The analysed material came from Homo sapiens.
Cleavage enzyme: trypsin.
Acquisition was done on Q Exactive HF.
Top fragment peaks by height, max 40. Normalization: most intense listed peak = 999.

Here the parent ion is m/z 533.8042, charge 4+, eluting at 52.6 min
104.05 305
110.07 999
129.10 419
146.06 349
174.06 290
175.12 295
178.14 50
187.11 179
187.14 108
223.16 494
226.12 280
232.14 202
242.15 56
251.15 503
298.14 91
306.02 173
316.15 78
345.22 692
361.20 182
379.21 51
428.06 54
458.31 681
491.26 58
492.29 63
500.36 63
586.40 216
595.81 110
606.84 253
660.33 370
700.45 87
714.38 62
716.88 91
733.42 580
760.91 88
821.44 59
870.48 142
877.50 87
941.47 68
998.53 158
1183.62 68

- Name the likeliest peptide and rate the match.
  HLQLAIRNDEELNKLLGR 0.99

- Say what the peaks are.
  110.07 immonium H, 175.12 y1, 223.16 a2, 232.14 y2, 242.15 int LQ, 251.15 b2, 345.22 y3, 361.20 b3-H2O, 379.21 b3, 458.31 y4, 492.29 b4, 586.40 y5, 595.81 b10++, 660.33 b11++, 700.45 y6, 716.88 b12++, 877.50 y15++

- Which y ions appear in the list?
  y1, y2, y3, y4, y5, y6 and y15.